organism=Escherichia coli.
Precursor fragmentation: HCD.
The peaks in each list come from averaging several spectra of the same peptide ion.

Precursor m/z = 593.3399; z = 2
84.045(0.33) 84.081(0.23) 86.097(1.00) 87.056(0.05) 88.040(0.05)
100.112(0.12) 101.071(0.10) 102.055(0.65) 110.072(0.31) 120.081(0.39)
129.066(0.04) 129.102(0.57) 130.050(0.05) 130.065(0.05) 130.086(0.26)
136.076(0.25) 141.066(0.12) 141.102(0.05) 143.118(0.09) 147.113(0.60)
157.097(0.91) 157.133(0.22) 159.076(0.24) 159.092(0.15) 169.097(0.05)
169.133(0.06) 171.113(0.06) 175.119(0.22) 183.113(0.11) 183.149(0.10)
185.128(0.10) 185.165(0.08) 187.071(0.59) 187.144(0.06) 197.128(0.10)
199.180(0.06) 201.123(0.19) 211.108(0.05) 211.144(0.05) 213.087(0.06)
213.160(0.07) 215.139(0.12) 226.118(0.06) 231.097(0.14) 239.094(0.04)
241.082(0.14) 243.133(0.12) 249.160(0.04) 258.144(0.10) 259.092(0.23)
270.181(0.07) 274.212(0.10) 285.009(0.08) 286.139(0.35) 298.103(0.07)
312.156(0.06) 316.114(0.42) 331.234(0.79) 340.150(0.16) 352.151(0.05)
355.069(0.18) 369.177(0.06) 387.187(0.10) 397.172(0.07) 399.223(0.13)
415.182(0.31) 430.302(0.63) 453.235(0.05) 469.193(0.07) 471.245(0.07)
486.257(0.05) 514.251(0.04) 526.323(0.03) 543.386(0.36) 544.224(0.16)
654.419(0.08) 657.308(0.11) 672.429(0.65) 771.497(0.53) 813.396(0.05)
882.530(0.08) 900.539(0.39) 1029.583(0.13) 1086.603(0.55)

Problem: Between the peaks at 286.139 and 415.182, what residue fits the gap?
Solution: The step is 129.043; glutamate (E) has residue mass 129.043 and matches it.

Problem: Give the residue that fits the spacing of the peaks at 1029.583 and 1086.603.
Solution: Taking the difference yields 57.020, in agreement with glycine (G), residue mass 57.021.

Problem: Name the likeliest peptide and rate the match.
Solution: VGEEVEIVGI[Methyl]K - very high

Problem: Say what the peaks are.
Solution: 147.113 [y1+]; 274.212 [y2+]; 331.234 [y3+]; 430.302 [y4+]; 543.386 [y5+]; 672.429 [y6+]; 771.497 [y7+]; 900.539 [y8+]; 1029.583 [y9+]; 1086.603 [y10+]; 157.097 [b2+]; 286.139 [b3+]; 415.182 [b4+]; 514.251 [b5+]; 130.086 [y1-NH3+]; 654.419 [y6-H2O+]; 882.530 [y8-H2O+]; 397.172 [b4-H2O+]; 129.102 [a2+]; 258.144 [a3+]; 387.187 [a4+]; 486.257 [a5+]; 157.133 [int GI[Methyl]-CO]; 159.076 [int GE-CO]; 185.128 [int GI[Methyl]]; 185.165 [int IV-CO]; 187.071 [int GE]; 213.160 [int IV]; 215.139 [int EI-CO]; 231.097 [int EE-CO]; 241.082 [int EE-H2O]; 243.133 [int EI]; 259.092 [int EE]; 270.181 [int IVG]; 298.103 [int GEE-H2O]; 316.114 [int GEE]; 399.223 [int EIVG]; 471.245 [int EVEI]; 84.045 [immonium E-H2O]; 84.081 [immonium K-NH3]; 86.097 [immonium L/I]; 102.055 [immonium E]

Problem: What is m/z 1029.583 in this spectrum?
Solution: Ion y9+ is the peak at m/z 1029.583: the last 9 residues (EEVEIVGIK), charge 1+.

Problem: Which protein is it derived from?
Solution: Elongation factor Tu 2 (tufB, P0CE48), residues 239 to 249; it is shared, with other genes numbering 1.

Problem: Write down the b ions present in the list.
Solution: b2, b3, b4 and b5.